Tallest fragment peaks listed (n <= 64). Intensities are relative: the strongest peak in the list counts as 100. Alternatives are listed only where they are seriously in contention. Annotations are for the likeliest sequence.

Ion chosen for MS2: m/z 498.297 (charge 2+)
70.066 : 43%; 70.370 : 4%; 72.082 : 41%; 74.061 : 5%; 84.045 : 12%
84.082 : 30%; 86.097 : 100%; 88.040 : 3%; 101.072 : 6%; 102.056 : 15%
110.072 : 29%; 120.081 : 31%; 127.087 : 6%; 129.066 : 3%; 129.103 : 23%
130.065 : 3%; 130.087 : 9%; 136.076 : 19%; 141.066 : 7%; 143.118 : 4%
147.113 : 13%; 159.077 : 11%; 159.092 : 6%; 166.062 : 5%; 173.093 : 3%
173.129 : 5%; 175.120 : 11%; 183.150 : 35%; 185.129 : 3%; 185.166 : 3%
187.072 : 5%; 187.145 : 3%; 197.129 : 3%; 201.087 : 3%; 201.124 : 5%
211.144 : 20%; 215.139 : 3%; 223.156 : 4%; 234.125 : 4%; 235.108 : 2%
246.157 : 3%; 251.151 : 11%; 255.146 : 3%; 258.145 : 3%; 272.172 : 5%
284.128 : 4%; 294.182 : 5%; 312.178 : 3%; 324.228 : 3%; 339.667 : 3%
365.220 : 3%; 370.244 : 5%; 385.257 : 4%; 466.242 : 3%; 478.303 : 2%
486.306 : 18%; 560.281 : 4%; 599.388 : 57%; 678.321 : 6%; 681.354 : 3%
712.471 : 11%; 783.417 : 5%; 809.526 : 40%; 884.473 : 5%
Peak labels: 175.120 (y1) | 272.172 (y2) | 385.257 (y3) | 486.306 (y4) | 599.388 (y5) | 712.471 (y6) | 809.526 (y7) | 187.072 (b2) | 284.128 (b3) | 255.146 (y2-NH3) | 159.077 (a2) | 183.150 (int(PI-CO)) | 187.145 (int(LT-CO)) | 197.129 (int(LT-H2O)) | 211.144 (int(PI)) | 215.139 (int(LT)) | 324.228 (int(PIL)) | 70.066 (imm. P) | 74.061 (imm. T) | 84.045 (imm. E-H2O) | 86.097 (imm. L/I) | 102.056 (imm. E)
Best match: GEPILTLPR, near certain
Modified residues: none | Molecular formula: C45H78N12O13 | Share of listed intensity explained: 55% | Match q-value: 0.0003 | From protein: DNA mismatch repair protein MutH (mutH, A0A4Q2EDE0) | Position in protein: 201-209

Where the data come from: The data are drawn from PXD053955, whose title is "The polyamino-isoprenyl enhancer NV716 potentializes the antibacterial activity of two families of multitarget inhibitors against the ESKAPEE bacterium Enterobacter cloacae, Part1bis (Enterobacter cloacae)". The specimen is from Enterobacter cloacae. Sample conditions: strain: ATCC 23355; material: cell lysate; extract: streptavidin enrichment of click-labelled proteins. Proteolysis was carried out with trypsin. The mass spectrometer was Q Exactive Plus. Fragments with a clear isotope pattern were recalculated as singly charged ions.